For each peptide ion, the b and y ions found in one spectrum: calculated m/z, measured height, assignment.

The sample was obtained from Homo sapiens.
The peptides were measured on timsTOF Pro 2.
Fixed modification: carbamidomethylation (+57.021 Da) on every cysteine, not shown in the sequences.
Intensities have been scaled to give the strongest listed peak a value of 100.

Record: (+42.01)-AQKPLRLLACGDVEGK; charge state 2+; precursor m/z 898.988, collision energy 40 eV
333.177: 100 y3
432.245: 100 y4
736.446: 77 b6
764.324: 29 y7
835.361: 92 y8
962.615: 36 b8
1193.682: 73 b10
1217.631: 71 y11
1330.715: 97 y12
1365.731: 99 b12

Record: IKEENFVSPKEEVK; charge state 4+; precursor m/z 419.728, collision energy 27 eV
365.211: 100 y6++
458.261: 55 y8++
504.266: 81 y4
632.361: 93 y5
729.414: 88 y6
816.446: 62 y7
915.515: 68 y8

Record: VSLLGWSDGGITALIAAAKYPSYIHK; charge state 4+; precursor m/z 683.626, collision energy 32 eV
397.256: 30 y3
413.276: 24 b4
470.297: 3 b5
553.803: 40 y9++
589.322: 30 y10++
624.840: 66 y11++
656.377: 23 b6
681.382: 100 y12++
737.924: 23 y13++
743.409: 15 b7
744.404: 18 y6
773.443: 49 y14++
823.967: 77 y15++
858.436: 13 b8
880.509: 23 y16++
907.467: 30 y7
909.020: 28 y17++
915.457: 15 b9
937.530: 38 y18++
972.479: 9 b10
995.044: 24 y19++
1035.562: 11 y8
1038.560: 28 y20++
1085.563: 26 b11
1086.589: 19 b22++
1106.599: 19 y9
1131.599: 22 y21++
1160.110: 20 y22++
1177.636: 17 y10
1186.610: 17 b12
1224.662: 22 b24++
1248.674: 17 y11
1370.731: 14 b14

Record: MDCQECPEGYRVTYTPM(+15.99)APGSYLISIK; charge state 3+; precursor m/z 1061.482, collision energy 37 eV
407.105: 33 b3
535.164: 45 b4
646.850: 42 y12++
664.207: 24 b5
697.373: 59 y13++
823.492: 28 y7
824.237: 24 b6
878.963: 47 y16++
895.353: 32 b14++
945.876: 100 b15++
1050.333: 11 b8
1180.104: 48 y21++
1270.417: 33 b10
1292.692: 18 y12
1324.640: 51 y23++
1556.803: 18 y14
1657.851: 33 y15

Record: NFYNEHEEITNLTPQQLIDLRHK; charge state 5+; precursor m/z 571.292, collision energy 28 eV
277.182: 73 y4++
440.273: 46 y3
511.809: 73 y8++
532.209: 52 b8++
553.357: 73 y4
575.838: 64 y9++
624.365: 80 y10++
668.384: 72 y5
674.888: 100 y11++
696.297: 99 b11++
752.839: 42 b12++
781.468: 65 y6
805.326: 36 b6
894.552: 69 y7
1022.611: 46 y8
1176.496: 46 b9
1247.722: 46 y10
1277.543: 57 b10

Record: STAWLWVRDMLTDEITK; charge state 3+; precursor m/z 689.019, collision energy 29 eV
260.124: 77 b3
446.203: 71 b4
500.772: 47 b8++
558.285: 82 b9++
559.287: 36 b5
605.314: 32 y5
611.311: 65 y10++
660.845: 100 y11++
706.362: 47 y6
745.367: 58 b6
753.885: 72 y12++
810.427: 77 y13++
819.446: 29 y7
903.466: 61 y14++
938.985: 66 y15++
1065.513: 57 y9
1246.604: 7 b10

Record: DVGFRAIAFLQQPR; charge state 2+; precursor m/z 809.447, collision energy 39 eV
759.415: 73 b7
788.441: 100 y6
830.452: 75 b8
859.478: 63 y7
977.520: 93 b9
1043.600: 54 y9
1346.722: 72 b12

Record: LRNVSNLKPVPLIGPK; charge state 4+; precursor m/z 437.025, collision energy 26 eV
244.166: 70 y2
301.187: 33 y3
312.708: 100 y6++
384.235: 10 b3
414.271: 44 y4
483.304: 49 b4
511.809: 46 b9++
527.355: 44 y5
561.343: 76 b10++
570.336: 16 b5
624.408: 63 y6
666.411: 35 b12++
684.379: 70 b6
797.463: 34 b7
820.529: 45 y8
925.558: 51 b8

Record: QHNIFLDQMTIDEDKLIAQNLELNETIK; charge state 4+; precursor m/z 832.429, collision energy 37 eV
266.125: 47 b2
361.245: 66 y3
380.168: 56 b3
423.732: 38 y7++
434.719: 47 b7++
480.274: 55 y8++
490.287: 26 y4
493.252: 50 b4
498.749: 38 b8++
564.269: 35 b9++
601.325: 49 y10++
604.330: 33 y5
614.793: 38 b10++
640.320: 100 b5
693.385: 32 y12++
717.414: 46 y6
728.848: 54 b12++
753.404: 71 b6
793.369: 55 b13++
813.975: 61 y14++
846.457: 95 y7
868.431: 33 b7
871.488: 75 y15++
914.930: 55 b15++
936.010: 69 y16++
959.541: 60 y8
971.472: 37 b16++
993.523: 54 y17++
996.490: 38 b8
1028.014: 42 b17++
1050.065: 44 y18++
1063.533: 49 b18++
1073.584: 22 y9
1100.589: 76 y19++
1127.530: 33 b9
1127.562: 31 b19++
1166.109: 31 y20++
1184.584: 45 b20++
1201.642: 33 y10
1228.578: 26 b10
1241.126: 31 b21++
1272.679: 27 y11
1456.689: 30 b12
1483.732: 26 b25++

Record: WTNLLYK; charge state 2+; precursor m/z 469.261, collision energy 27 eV
310.176: 89 y2
402.177: 31 b3
423.260: 8 y3
515.261: 33 b4
536.344: 41 y4
628.345: 43 b5
650.387: 57 y5
751.435: 100 y6
791.409: 27 b6

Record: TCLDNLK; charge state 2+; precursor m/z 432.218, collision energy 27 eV
260.197: 66 y2
262.086: 57 b2
489.267: 91 y4
602.351: 100 y5
604.240: 94 b5
762.381: 32 y6